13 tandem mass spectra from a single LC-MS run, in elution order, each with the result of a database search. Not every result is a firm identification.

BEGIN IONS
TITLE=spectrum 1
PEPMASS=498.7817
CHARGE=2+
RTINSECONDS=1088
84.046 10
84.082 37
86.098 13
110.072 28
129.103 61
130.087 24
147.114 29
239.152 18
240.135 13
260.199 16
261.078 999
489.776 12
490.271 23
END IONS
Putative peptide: QKVHDELK
Conf.: 0.90
PTMs: none; Calculated mass: 995.5400 Da; Error: +8.9 ppm; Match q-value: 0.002; Measured neutral mass: 995.549 Da
Fragment assignments: 84.05 imm E-H2O; 84.08 imm K-NH3; 86.10 imm L/I; 110.07 imm H; 129.10 y1-H2O; 130.09 y1-NH3; 147.11 y1; 239.15 b2-H2O; 240.14 b2-NH3; 260.20 y2; 489.78 parent-H2O++; 490.27 parent-NH3++

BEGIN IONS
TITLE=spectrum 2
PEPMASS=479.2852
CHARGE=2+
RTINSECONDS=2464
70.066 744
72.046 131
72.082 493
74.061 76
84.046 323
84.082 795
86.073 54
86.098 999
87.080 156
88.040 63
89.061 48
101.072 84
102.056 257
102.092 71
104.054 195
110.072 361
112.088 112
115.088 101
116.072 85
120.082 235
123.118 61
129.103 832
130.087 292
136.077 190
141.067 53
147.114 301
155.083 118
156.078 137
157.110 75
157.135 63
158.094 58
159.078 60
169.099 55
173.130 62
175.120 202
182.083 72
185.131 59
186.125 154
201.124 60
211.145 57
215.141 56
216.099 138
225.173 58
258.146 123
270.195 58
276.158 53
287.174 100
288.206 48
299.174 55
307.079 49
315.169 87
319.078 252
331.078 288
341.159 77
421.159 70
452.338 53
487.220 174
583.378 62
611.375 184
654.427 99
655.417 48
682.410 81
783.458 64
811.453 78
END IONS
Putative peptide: RLPLMAEK
Conf.: 0.95
PTMs: none; Calculated mass: 956.5477 Da; Error: +8.5 ppm; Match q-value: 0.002; Measured neutral mass: 956.556 Da
Fragment assignments: 70.07 imm P; 84.05 imm E-H2O; 84.08 imm K-NH3; 86.10 imm L/I; 102.06 imm E; 104.05 imm M; 112.09 imm R-NH3; 129.10 y1-H2O; 130.09 y1-NH3; 147.11 y1; 258.15 y2-H2O; 270.20 b2; 276.16 y2; 583.38 a5; 611.38 b5; 682.41 b6; 783.46 a7; 811.45 b7

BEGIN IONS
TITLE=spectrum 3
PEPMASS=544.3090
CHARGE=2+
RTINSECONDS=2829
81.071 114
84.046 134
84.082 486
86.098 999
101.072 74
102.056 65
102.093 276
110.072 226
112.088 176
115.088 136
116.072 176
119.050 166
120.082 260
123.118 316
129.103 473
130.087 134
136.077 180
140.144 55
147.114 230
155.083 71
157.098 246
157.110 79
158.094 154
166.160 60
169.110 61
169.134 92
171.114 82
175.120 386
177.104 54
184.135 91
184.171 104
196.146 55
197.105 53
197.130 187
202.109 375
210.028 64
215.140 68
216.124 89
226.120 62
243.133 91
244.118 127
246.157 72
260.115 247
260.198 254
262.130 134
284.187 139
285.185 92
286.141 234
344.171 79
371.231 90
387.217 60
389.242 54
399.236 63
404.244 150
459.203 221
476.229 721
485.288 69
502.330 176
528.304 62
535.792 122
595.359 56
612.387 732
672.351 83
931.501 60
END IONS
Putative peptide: RGFDPVLGAR
Conf.: 0.85
PTMs: none; Calculated mass: 1086.5934 Da; Error: +9.2 ppm; Measured neutral mass: 1086.603 Da
Fragment assignments: 86.10 imm L/I; 112.09 imm R-NH3; 120.08 imm F; 157.11 y1-H2O; 158.09 y1-NH3; 175.12 y1; 197.11 b2-NH3; 246.16 y2; 344.17 b3-NH3; 399.24 y4-NH3; 459.20 b4-NH3; 476.23 b4; 535.79 parent-NH3++; 595.36 y6-NH3; 612.39 y6; 672.35 b6; 931.50 y9

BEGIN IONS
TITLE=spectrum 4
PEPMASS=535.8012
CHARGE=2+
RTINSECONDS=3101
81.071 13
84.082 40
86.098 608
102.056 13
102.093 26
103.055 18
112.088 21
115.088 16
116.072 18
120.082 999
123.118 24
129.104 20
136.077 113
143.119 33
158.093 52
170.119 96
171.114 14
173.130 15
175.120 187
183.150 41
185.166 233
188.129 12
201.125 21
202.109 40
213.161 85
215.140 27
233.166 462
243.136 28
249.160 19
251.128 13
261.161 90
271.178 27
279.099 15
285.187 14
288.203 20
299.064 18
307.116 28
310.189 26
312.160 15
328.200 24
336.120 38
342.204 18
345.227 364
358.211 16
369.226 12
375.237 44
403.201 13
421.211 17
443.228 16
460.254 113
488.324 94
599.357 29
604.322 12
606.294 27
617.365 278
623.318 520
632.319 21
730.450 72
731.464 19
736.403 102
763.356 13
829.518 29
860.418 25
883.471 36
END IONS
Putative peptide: unidentified
Measured neutral mass: 1069.588 Da

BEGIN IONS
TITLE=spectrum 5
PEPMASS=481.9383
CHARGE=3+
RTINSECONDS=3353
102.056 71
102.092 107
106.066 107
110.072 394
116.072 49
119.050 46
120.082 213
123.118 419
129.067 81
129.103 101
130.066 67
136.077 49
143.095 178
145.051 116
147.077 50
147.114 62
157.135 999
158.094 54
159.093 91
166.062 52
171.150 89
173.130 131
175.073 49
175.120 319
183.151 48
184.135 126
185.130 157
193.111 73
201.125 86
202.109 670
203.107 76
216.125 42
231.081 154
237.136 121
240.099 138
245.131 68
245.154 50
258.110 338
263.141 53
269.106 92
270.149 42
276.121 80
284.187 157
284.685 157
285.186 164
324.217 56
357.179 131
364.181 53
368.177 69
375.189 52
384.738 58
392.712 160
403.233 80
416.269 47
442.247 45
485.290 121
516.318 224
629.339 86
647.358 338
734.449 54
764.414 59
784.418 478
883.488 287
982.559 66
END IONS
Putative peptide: QIADRVTVLSEGR
Conf.: 0.75
Measured neutral mass: 1442.793 Da
Fragment assignments: 158.09 y1-NH3; 175.12 y1; 285.19 a3; 392.71 b7++; 442.25 b8++; 784.42 b7; 883.49 b8

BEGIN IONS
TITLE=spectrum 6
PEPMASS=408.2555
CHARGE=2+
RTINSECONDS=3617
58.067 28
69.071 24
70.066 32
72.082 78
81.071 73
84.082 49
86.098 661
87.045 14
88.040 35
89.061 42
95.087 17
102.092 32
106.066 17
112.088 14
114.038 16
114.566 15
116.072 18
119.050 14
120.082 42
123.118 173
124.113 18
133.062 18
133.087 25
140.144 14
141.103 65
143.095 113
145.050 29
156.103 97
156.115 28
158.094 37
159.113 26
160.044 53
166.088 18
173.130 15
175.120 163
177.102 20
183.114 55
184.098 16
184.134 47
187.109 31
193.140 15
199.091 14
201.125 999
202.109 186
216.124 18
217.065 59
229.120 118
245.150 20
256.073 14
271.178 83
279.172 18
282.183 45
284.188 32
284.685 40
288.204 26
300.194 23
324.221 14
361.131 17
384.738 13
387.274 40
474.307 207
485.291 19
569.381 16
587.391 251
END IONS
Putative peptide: DILSVLR
Conf.: 0.85
PTMs: none; Calculated mass: 814.4913 Da; Error: +6.4 ppm; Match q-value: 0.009; Measured neutral mass: 814.496 Da
Fragment assignments: 72.08 imm V; 86.10 imm L/I; 88.04 a1; 112.09 imm R-NH3; 158.09 y1-NH3; 159.11 internal SV-CO; 175.12 y1; 187.11 internal SV; 201.13 a2; 229.12 b2; 271.18 y2-NH3; 282.18 internal LSV-H2O; 288.20 y2; 300.19 internal LSV; 387.27 y3; 474.31 y4; 569.38 y5-H2O; 587.39 y5

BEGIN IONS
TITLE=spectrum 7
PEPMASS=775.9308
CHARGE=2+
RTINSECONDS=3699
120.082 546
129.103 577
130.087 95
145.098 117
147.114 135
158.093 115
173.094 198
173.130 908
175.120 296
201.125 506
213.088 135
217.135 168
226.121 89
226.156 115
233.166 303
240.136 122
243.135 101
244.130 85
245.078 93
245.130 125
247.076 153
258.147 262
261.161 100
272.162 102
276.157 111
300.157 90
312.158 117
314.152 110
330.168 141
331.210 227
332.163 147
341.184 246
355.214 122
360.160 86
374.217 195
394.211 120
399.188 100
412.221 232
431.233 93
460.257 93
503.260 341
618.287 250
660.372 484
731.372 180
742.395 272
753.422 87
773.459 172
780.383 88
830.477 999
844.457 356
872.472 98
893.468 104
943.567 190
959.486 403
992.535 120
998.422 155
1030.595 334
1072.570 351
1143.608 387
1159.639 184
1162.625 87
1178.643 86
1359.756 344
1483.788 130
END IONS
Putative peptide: KPFSVVLFDEIEK
Conf.: 0.90
PTMs: none; Calculated mass: 1549.8392 Da; Error: +5.1 ppm; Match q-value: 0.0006; Measured neutral mass: 1549.847 Da
Fragment assignments: 120.08 imm F; 129.10 y1-H2O; 130.09 y1-NH3; 147.11 y1; 226.16 b2; 258.15 y2-H2O; 276.16 y2; 355.21 b3-H2O; 460.26 b4; 780.38 y6; 893.47 y7; 992.54 y8; 1162.63 b10; 1178.64 y10

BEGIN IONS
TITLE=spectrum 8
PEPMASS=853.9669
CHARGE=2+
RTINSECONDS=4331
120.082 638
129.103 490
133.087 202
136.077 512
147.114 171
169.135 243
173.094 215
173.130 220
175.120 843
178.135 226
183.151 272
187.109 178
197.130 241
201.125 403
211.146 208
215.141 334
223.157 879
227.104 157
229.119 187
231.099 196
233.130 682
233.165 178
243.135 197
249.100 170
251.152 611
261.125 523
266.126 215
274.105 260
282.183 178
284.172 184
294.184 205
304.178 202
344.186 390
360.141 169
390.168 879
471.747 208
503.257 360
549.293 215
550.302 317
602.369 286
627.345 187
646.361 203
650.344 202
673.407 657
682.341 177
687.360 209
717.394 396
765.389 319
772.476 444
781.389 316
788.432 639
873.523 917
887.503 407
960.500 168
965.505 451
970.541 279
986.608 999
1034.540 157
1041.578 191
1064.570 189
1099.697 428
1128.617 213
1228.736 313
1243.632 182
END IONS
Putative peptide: MSPYEILTVASLVQR
Conf.: 0.99
PTMs: none; Calculated mass: 1705.9073 Da; Error: +7.0 ppm; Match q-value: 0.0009; Measured neutral mass: 1705.919 Da
Fragment assignments: 136.08 imm Y; 175.12 y1; 390.17 internal PYE; 503.26 internal PYEI; 602.37 y5; 673.41 y6; 772.48 y7; 873.52 y8; 986.61 y9; 1034.54 b9; 1099.70 y10; 1228.74 y11

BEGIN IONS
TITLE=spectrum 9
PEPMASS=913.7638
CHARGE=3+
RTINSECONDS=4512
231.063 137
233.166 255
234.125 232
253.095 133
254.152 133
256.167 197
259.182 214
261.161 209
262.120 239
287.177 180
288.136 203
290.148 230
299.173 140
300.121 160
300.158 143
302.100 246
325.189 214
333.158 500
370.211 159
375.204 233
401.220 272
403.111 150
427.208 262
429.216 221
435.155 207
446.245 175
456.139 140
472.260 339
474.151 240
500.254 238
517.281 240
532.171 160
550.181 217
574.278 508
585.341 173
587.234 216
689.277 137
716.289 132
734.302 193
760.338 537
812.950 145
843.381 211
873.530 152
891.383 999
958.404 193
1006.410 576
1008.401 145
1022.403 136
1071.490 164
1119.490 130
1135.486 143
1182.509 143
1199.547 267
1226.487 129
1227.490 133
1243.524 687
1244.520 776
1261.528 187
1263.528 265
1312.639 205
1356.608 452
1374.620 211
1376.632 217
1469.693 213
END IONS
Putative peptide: ALANFLFGDDDALIQIDM[Oxidation]GEFHDR
Conf.: 0.90
PTMs: oxidation on M18; Calculated mass: 2738.2646 Da; Error: +1.8 ppm; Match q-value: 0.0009; Measured neutral mass: 2738.270 Da
Fragment assignments: 256.17 b3; 290.15 y2; 370.21 b4; 427.21 y3; 500.25 b5-NH3; 517.28 b5; 574.28 y4; 760.34 y6; 843.38 y7-CH4SO; 958.40 y8-CH4SO; 1022.40 y8; 1071.49 y9-CH4SO; 1135.49 y9; 1199.55 y10-CH4SO; 1312.64 y11-CH4SO; 1376.63 y11

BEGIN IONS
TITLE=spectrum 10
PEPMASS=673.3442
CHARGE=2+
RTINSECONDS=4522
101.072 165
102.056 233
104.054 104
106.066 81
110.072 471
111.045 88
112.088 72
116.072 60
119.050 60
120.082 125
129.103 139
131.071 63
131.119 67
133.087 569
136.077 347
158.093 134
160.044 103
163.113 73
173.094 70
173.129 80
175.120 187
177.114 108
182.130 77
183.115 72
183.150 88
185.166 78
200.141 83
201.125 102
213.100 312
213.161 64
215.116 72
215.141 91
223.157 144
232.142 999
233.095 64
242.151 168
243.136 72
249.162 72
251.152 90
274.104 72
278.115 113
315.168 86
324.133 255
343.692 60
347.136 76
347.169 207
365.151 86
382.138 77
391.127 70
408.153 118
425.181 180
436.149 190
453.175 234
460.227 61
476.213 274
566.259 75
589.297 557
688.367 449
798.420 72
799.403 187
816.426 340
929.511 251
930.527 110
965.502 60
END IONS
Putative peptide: no reliable match
Measured neutral mass: 1344.674 Da

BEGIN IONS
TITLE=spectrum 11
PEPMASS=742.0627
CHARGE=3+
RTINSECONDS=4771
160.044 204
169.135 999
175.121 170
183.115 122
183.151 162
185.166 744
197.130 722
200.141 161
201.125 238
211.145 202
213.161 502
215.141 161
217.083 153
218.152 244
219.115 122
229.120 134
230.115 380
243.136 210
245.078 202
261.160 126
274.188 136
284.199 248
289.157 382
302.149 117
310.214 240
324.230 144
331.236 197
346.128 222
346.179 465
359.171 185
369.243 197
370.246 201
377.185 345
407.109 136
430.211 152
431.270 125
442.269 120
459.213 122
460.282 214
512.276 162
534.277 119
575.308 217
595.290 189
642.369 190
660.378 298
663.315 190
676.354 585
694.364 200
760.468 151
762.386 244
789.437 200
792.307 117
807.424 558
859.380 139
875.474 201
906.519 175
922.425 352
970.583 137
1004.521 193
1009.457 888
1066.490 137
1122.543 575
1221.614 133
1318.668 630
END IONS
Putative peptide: LVAFTQFVPVLSDMTDELAK
Conf.: 0.99
PTMs: none; Calculated mass: 2223.1497 Da; Error: +7.4 ppm; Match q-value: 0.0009; Measured neutral mass: 2223.166 Da
Fragment assignments: 169.14 internal VP-CO; 185.17 a2; 197.13 internal VP; 200.14 y2-H2O; 201.13 y2-NH3; 213.16 b2; 215.14 internal EL-CO; 217.08 internal TD; 218.15 y2; 219.12 internal AF; 230.12 internal TQ; 243.14 internal EL; 245.08 internal DE; 284.20 b3; 310.21 internal PVL; 331.24 y3; 346.13 internal TDE; 359.17 internal FTQ-H2O; 377.19 internal FTQ; 431.27 b4; 442.27 y4-H2O; 459.21 internal TDEL; 460.28 y4; 512.28 internal PVLSD; 575.31 y5; 642.37 b6-H2O; 660.38 b6; 676.35 y6; 789.44 b7-H2O; 906.52 b8; 922.43 y8; 1009.46 y9; 1122.54 y10; 1221.61 y11; 1318.67 y12

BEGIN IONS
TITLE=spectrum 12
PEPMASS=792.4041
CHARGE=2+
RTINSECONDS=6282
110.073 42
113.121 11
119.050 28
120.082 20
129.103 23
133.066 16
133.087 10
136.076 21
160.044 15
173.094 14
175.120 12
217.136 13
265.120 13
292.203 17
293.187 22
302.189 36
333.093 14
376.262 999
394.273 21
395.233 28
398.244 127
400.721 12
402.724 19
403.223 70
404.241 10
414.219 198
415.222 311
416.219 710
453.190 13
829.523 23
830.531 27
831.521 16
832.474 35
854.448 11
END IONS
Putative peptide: no peptide assigned
Measured neutral mass: 1582.794 Da

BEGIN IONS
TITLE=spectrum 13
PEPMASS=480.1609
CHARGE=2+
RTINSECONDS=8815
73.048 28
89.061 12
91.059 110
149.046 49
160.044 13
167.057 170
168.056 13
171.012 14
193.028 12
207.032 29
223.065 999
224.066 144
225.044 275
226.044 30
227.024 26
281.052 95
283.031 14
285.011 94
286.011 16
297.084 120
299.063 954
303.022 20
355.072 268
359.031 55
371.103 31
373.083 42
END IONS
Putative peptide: none found
Measured neutral mass: 958.307 Da

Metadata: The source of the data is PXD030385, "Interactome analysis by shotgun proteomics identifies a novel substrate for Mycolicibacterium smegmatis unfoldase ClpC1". Source organism: Mycolicibacterium smegmatis MC2 155. Interactome of the ClpC1 unfoldase in Mycolicibacterium smegmatis was profiled by co-immunoprecipitation of FLAG-tagged ClpC1 constructs and LC-MS/MS. Constructs were wild type, a Walker B trap mutant, the N-terminal domain only and the core without the N-terminal domain, with an empty-vector control, in biological triplicates. Experimental condition: strain: MC2155; treatment: anti-FLAG co-immunoprecipitation. Digested with trypsin. The instrument in this experiment was Q Exactive.